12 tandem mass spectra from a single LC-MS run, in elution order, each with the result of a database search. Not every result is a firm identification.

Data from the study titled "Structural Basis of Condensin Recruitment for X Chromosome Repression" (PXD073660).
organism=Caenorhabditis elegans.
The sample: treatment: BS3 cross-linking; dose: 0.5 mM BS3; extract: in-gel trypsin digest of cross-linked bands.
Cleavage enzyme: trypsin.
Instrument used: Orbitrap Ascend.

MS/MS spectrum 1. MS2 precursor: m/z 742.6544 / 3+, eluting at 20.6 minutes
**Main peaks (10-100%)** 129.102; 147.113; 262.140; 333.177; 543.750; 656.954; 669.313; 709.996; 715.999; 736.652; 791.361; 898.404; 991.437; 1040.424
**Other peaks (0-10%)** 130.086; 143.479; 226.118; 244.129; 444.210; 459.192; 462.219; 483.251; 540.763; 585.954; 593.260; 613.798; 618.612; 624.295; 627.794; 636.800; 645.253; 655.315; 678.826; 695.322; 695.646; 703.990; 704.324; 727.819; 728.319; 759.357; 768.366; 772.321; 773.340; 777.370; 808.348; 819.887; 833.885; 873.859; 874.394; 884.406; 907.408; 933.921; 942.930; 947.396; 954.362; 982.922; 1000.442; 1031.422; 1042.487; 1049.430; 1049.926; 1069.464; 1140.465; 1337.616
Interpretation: AADDRNETGRPAT(+79.97)PTMEADK, probable
Mass error: -0.3 ppm
Species: Caenorhabditis elegans
Assignments: 147.113 y1, 262.140 y2, 333.177 y3, 462.219 y4, 593.260 y5, 791.361 y7, 1140.465 y10, 727.819 y13 2+, 656.954 y17 3+, 772.321 b7, 543.750 b10 2+, 627.794 b12 2+, 947.396 b17 2+, 1040.424 b19 2+, 129.102 y1-H2O, 130.086 y1-NH3, 244.129 y2-H2O, 444.210 y4-H2O, 874.394 y8-H3PO4, 954.362 y8-H2O, 1042.487 y10-H3PO4, 678.826 y13-H3PO4 2+, 1069.464 b10-NH3, 1337.616 b13-H3PO4, 669.313 b13-H3PO4 2+, 768.366 b15-H3PO4 2+, 808.348 b15-H2O 2+, 833.885 b16-H3PO4 2+, 873.859 b16-H2O 2+, 898.404 b17-H3PO4 2+, 933.921 b18-H3PO4 2+, 991.437 b19-H3PO4 2+, 1031.422 b19-H2O 2+, 709.996 precursor-H3PO4 3+, 736.652 precursor-H2O 3+, 459.192 int. PTME, 645.253 int. PTMEAD, 728.319 y13 2+ M+1

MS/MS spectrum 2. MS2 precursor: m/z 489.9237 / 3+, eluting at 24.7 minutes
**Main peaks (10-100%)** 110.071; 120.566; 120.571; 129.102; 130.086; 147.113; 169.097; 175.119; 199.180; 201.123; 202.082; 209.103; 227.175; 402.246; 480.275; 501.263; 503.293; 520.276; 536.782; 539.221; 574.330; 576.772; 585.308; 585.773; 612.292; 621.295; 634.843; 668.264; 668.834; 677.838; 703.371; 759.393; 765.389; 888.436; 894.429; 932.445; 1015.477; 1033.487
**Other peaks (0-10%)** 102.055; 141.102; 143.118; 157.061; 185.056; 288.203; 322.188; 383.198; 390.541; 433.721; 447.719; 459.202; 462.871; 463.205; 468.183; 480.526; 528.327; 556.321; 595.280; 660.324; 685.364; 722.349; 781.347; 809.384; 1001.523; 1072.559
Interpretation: LLAHTNDEATNVR(+14.02), uncertain
Assignments: 288.203 y2, 402.246 y3, 503.293 y4, 574.330 y5, 703.371 y6, 932.445 y8, 1033.487 y9, 585.773 y10 2+, 621.295 y11 2+, 677.838 y12 2+, 227.175 b2, 765.389 b7, 383.198 b7 2+, 894.429 b8, 447.719 b8 2+, 556.321 y5-H2O, 685.364 y6-H2O, 1015.477 y9-H2O, 576.772 y10-H2O 2+, 612.292 y11-H2O 2+, 668.834 y12-H2O 2+, 199.180 a2, 209.103 int. AH, 322.188 int. LAH, 468.183 int. HTND, 102.055 E immonium, 110.071 H immonium

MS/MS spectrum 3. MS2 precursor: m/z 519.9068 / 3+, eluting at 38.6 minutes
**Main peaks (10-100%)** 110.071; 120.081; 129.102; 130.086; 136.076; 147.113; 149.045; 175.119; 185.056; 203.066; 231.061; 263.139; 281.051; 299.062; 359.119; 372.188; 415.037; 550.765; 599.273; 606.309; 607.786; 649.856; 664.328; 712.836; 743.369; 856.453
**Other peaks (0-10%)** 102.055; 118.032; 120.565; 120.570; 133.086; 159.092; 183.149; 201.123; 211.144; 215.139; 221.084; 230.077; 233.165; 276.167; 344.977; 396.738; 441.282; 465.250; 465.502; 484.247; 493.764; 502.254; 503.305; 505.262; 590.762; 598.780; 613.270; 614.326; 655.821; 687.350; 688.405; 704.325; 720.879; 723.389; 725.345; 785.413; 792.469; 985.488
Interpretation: DDINDEIHTS(+27.99)SRK, uncertain; or DDINDEIHTSS(+27.99)RK, uncertain; or DDINDEIHT(+27.99)SSRK, outside chance
Species: Caenorhabditis elegans
Assignments, taking the likeliest candidate: 147.113 y1, 505.262 y4, 606.309 y5, 743.369 y6, 372.188 y6 2+, 856.453 y7, 985.488 y8, 550.765 y9 2+, 607.786 y10 2+, 664.328 y11 2+, 231.061 b2, 129.102 y1-H2O, 130.086 y1-NH3, 484.247 y8-H2O 2+, 598.780 y10-H2O 2+, 599.273 y10-NH3 2+, 655.821 y11-NH3 2+, 712.836 y12-H2O 2+, 203.066 a2, 102.055 E immonium, 110.071 H immonium

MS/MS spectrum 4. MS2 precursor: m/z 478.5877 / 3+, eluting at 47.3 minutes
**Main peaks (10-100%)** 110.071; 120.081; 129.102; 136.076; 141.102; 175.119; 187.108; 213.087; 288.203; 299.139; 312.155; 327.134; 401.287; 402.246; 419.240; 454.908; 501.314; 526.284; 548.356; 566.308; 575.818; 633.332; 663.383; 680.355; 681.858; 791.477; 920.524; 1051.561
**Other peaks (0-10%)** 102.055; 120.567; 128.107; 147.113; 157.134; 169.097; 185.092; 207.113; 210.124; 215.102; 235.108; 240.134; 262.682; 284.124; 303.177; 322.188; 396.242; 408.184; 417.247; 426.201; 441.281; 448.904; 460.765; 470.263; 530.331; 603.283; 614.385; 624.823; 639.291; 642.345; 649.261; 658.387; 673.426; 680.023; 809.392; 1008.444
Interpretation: APDVMEKDFLLR, secure
Mass error: +2.0 ppm
Species: Caenorhabditis elegans
Assignments: 175.119 y1, 288.203 y2, 401.287 y3, 548.356 y4, 663.383 y5, 791.477 y6, 396.242 y6 2+, 920.524 y7, 460.765 y7 2+, 1051.561 y8, 526.284 y8 2+, 575.818 y9 2+, 633.332 y10 2+, 681.858 y11 2+, 454.908 y11 3+, 169.097 b2, 284.124 b3, 624.823 y10-NH3 2+, 141.102 a2, 185.092 int. PD-CO, 187.108 int. DV-CO, 213.087 int. PD, 215.102 int. DV, 312.155 int. PDV, 102.055 E immonium, 120.081 F immonium

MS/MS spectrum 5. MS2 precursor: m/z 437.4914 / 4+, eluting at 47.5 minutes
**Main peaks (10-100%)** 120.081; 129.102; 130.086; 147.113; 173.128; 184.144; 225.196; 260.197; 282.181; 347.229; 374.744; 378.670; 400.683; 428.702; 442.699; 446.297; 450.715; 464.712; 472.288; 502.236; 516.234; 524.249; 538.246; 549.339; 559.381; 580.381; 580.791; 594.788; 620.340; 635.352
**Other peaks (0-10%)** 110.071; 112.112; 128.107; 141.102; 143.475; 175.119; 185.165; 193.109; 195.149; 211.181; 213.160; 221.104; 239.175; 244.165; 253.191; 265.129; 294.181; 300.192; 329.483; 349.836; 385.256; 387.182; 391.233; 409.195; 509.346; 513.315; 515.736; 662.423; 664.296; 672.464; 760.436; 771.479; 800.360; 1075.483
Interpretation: (+26.02)-THFHHNQFIIVSLK, favoured
Assignments: 147.113 y1, 260.197 y2, 347.229 y3, 446.297 y4, 559.381 y5, 672.464 y6, 265.129 b2, 800.360 b6, 400.683 b6 2+, 464.712 b7 2+, 1075.483 b8, 538.246 b8 2+, 594.788 b9 2+, 129.102 y1-H2O, 130.086 y1-NH3, 185.165 int. IV-CO, 213.160 int. IV, 282.181 int. IVS-H2O, 300.192 int. IVS, 110.071 H immonium, 120.081 F immonium

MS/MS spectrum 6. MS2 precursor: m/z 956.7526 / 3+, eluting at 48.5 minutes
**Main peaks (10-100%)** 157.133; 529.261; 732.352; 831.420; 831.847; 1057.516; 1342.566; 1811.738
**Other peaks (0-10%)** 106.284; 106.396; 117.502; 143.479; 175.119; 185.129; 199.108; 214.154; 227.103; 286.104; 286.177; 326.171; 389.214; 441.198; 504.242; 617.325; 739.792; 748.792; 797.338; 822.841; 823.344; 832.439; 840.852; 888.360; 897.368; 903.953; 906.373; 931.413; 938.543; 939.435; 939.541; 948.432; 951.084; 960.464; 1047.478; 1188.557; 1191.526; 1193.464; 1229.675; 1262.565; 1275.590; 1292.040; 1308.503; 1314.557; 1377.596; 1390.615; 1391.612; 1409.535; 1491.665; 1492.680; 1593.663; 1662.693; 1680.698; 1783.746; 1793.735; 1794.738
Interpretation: ALTSDD(+57.02)DRPYADTDSMPEVDLDVDR, outside chance; or ALTSDDD(+57.02)RPYADTDSMPEVDLDVDR, outside chance; or ALTSD(+57.02)DDRPYADTDSMPEVDLDVDR, outside chance
Assignments, taking the likeliest candidate: 175.119 y1, 389.214 y3, 504.242 y4, 617.325 y5, 732.352 y6, 831.420 y7, 960.464 y8, 1057.516 y9, 529.261 y9 2+, 1188.557 y10, 1275.590 y11, 1390.615 y12, 1491.665 y13, 1047.478 y18 2+, 1292.040 y22 2+, 1342.566 y23 2+, 185.129 b2, 286.177 b3, 931.413 b8, 1191.526 b10, 1262.565 b11, 1377.596 b12, 1593.663 b14, 797.338 b14 2+, 1680.698 b15, 840.852 b15 2+, 1811.738 b16, 906.373 b16 2+, 1662.693 b15-H2O, 831.847 b15-H2O 2+, 1793.735 b16-H2O, 897.368 b16-H2O 2+, 157.133 a2, 1783.746 a16, 951.084 precursor-NH3 3+, 199.108 int. PE-CO, 227.103 int. PE, 326.171 int. PEV, 441.198 int. PEVD, 1391.612 y12 M+1, 1492.680 y13 M+1, 1794.738 b16-H2O M+1

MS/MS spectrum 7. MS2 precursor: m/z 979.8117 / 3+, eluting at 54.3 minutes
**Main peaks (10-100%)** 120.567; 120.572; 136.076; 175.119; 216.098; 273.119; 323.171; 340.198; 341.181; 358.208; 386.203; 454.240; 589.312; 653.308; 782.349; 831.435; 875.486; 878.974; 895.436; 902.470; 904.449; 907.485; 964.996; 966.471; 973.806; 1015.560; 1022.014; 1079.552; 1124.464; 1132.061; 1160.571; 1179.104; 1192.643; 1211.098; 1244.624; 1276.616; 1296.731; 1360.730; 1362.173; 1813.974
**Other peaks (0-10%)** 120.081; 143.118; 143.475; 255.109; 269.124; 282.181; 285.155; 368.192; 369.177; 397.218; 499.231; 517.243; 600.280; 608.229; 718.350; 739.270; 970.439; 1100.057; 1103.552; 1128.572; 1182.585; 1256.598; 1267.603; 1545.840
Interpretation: TNGIMTGGYNDPGNK(+57.02)PALIALEPM(+15.99)YAR, probable
Mass error: -1.0 ppm
Species: Caenorhabditis elegans
Assignments: 175.119 y1, 653.308 y5, 782.349 y6, 895.436 y7, 966.471 y8, 1079.552 y9, 1192.643 y10, 1360.730 y12, 1545.840 y13, 1813.974 y16, 907.485 y16 2+, 964.996 y17 2+, 1103.552 y19 2+, 1132.061 y20 2+, 1160.571 y21 2+, 1211.098 y22 2+, 1276.616 y23 2+, 216.098 b2, 273.119 b3, 386.203 b4, 517.243 b5, 1124.464 b11, 589.312 y5-CH4SO, 718.350 y6-CH4SO, 831.435 y7-CH4SO, 902.470 y8-CH4SO, 1015.560 y9-CH4SO, 1296.731 y12-CH4SO, 875.486 y16-CH4SO 2+, 1100.057 y20-CH4SO 2+, 1128.572 y21-CH4SO 2+, 1179.104 y22-CH4SO 2+, 1244.624 y23-CH4SO 2+, 1267.603 y23-H2O 2+, 255.109 b3-H2O, 368.192 b4-H2O, 369.177 b4-NH3, 499.231 b5-H2O, 600.280 b6-H2O, 1182.585 b23-H2O 2+, 1256.598 b24-NH3 2+, 358.208 a4, 973.806 precursor-H2O 3+, 269.124 int. PGN, 282.181 int. PAL, 285.155 int. NGI, 397.218 int. NK(+57.02)P, 454.240 int. PGNK(+57.02), 136.076 Y immonium

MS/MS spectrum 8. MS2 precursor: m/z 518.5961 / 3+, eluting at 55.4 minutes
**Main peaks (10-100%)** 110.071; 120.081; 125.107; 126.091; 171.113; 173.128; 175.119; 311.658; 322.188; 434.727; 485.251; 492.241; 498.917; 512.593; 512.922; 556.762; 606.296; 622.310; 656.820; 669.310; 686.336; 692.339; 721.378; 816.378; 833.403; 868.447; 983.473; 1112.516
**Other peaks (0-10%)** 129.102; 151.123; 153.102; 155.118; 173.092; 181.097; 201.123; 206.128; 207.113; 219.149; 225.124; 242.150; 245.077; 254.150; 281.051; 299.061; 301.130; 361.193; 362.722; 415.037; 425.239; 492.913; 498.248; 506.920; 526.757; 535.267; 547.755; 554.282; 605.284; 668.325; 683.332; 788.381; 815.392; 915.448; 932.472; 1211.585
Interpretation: (+42.01)-KATVEDFVHYFR, probable
Mass error: -0.6 ppm
Species: Caenorhabditis elegans
Assignments: 175.119 y1, 322.188 y2, 485.251 y3, 622.310 y4, 311.658 y4 2+, 721.378 y5, 361.193 y5 2+, 868.447 y6, 434.727 y6 2+, 983.473 y7, 492.241 y7 2+, 1112.516 y8, 556.762 y8 2+, 1211.585 y9, 606.296 y9 2+, 656.820 y10 2+, 692.339 y11 2+, 171.113 b1, 242.150 b2, 686.336 b6, 833.403 b7, 932.472 b8, 535.267 b9 2+, 605.284 y4-NH3, 547.755 y8-H2O 2+, 683.332 y11-H2O 2+, 225.124 b2-NH3, 425.239 b4-NH3, 554.282 b5-NH3, 668.325 b6-H2O, 669.310 b6-NH3, 815.392 b7-H2O, 816.378 b7-NH3, 915.448 b8-NH3, 526.757 b9-NH3 2+, 512.593 precursor-H2O 3+, 512.922 precursor-NH3 3+, 173.092 int. AT, 173.128 int. TV-CO, 201.123 int. TV, 245.077 int. ED, 301.130 int. HY, 110.071 H immonium, 120.081 F immonium

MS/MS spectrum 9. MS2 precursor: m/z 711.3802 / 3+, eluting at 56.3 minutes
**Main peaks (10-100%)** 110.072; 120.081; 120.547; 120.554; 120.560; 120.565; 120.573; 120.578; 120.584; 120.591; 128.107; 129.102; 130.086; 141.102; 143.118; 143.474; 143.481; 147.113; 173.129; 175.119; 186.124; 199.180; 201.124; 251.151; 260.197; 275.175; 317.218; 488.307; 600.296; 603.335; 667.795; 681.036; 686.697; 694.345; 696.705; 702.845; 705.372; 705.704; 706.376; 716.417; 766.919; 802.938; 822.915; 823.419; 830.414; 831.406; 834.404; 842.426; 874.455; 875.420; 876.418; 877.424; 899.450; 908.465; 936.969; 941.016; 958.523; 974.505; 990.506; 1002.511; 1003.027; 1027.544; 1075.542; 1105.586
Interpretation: KGIED(+57.02)LGEKFNQLDLDLK, outside chance; or KGIE(+57.02)DLGEKFNQLDLDLK, outside chance; or K(+57.02)GIEDLGEKFNQLDLDLK, outside chance
Assignments, taking the likeliest candidate: 147.113 y1, 260.197 y2, 488.307 y4, 603.335 y5, 716.417 y6, 958.523 y8, 1105.586 y9, 766.919 y13 2+, 1002.511 y17 2+, 186.124 b2, 600.296 b5, 899.450 b8, 1027.544 b9, 822.915 b14 2+, 936.969 b16 2+, 129.102 y1-H2O, 130.086 y1-NH3, 908.465 y15-H2O 2+, 141.102 b3-H2O 2+, 705.372 precursor-H2O 3+, 705.704 precursor-NH3 3+, 120.081 F immonium, 823.419 b14 2+ M+1

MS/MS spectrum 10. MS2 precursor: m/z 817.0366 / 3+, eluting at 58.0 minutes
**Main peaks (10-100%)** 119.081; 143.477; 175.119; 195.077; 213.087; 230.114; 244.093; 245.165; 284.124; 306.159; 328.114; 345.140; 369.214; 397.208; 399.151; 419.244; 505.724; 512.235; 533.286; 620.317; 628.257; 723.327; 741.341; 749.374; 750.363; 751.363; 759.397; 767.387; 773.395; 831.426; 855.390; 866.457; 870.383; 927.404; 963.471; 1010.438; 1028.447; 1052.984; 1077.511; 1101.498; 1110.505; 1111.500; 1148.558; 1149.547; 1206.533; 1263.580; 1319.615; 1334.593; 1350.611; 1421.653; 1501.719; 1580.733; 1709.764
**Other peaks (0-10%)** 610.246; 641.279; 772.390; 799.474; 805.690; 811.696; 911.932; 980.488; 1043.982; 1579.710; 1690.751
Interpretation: TQDPDAIEGTASDANN(-17.03)VFSNLMR, uncertain; or TQDPDAIEGTASDAN(-17.03)NVFSNLMR, outside chance
Assignments, taking the likeliest candidate: 175.119 y1, 306.159 y2, 419.244 y3, 533.286 y4, 620.317 y5, 767.387 y6, 866.457 y7, 963.471 y8, 1077.511 y9, 1148.558 y10, 1263.580 y11, 1350.611 y12, 1421.653 y13, 1579.710 y15, 1052.984 y20 2+, 1110.505 y21 2+, 230.114 b2, 345.140 b3, 628.257 b6, 741.341 b7, 870.383 b8, 927.404 b9, 1028.447 b10, 749.374 y6-H2O, 750.363 y6-NH3, 1690.751 y16-H2O, 1043.982 y20-H2O 2+, 1101.498 y21-H2O 2+, 213.087 b2-NH3, 328.114 b3-NH3, 610.246 b6-H2O, 723.327 b7-H2O, 1010.438 b10-H2O, 244.093 int. QD, 284.124 int. PDA, 397.208 int. PDAI, 399.151 int. DPDA

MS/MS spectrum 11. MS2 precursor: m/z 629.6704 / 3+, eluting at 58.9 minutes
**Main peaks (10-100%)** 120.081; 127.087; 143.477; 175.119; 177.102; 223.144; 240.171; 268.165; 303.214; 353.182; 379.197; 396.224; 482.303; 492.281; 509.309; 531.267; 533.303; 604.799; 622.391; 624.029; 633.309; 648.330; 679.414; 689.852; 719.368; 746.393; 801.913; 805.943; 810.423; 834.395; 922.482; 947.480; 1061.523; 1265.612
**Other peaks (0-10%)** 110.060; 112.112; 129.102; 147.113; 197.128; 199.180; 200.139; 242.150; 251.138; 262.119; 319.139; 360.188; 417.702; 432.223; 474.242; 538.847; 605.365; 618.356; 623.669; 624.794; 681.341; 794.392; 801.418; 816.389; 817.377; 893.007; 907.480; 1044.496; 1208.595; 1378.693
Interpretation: (+26.02)-QLQLLGFNIDADTEKR, favoured
Assignments: 175.119 y1, 303.214 y2, 533.303 y4, 648.330 y5, 719.368 y6, 360.188 y6 2+, 834.395 y7, 417.702 y7 2+, 947.480 y8, 474.242 y8 2+, 1061.523 y9, 531.267 y9 2+, 1208.595 y10, 604.799 y10 2+, 1265.612 y11, 633.309 y11 2+, 1378.693 y12, 689.852 y12 2+, 746.393 y13 2+, 810.423 y14 2+, 268.165 b2, 396.224 b3, 509.309 b4, 622.391 b5, 679.414 b6, 816.389 y7-H2O, 1044.496 y9-NH3, 624.794 y11-NH3 2+, 681.341 y12-NH3 2+, 801.418 y14-H2O 2+, 801.913 y14-NH3 2+, 251.138 b2-NH3, 379.197 b3-NH3, 492.281 b4-NH3, 605.365 b5-NH3, 127.087 a1, 240.171 a2, 623.669 precursor-H2O 3+, 242.150 int. LQ, 262.119 int. FN, 319.139 int. GFN, 432.223 int. LGFN, 120.081 F immonium

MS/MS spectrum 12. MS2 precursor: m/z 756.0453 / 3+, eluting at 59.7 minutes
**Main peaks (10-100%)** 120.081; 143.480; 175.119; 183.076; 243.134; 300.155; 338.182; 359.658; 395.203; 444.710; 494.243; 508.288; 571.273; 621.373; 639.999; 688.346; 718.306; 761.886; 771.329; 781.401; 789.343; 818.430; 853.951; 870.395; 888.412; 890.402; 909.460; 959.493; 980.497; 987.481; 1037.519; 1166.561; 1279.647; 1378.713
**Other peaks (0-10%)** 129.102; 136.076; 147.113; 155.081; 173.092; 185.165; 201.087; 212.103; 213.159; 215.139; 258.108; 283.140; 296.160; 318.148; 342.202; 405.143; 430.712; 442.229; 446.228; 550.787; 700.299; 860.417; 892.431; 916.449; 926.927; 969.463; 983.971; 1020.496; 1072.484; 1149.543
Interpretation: (+42.01)-ASIQEM(+15.99)AVVLEGAQC(+57.02)IIGYR, uncertain
Assignments: 175.119 y1, 338.182 y2, 395.203 y3, 508.288 y4, 621.373 y5, 781.401 y6, 909.460 y7, 980.497 y8, 1037.519 y9, 1166.561 y10, 1279.647 y11, 1378.713 y12, 201.087 b2, 442.229 b4, 571.273 b5, 718.306 b6, 789.343 b7, 888.412 b8, 987.481 b9, 892.431 y7-NH3, 1020.496 y9-NH3, 1149.543 y10-NH3, 183.076 b2-H2O, 296.160 b3-H2O, 700.299 b6-H2O, 771.329 b7-H2O, 870.395 b8-H2O, 969.463 b9-H2O, 173.092 a2, 860.417 a8, 185.165 int. VL-CO, 213.159 int. VL, 215.139 int. LE-CO, 243.134 int. LE, 258.108 int. QE, 300.155 int. LEG, 318.148 int. M(+15.99)AV, 342.202 int. VLE, 405.143 int. QEM(+15.99), 136.076 Y immonium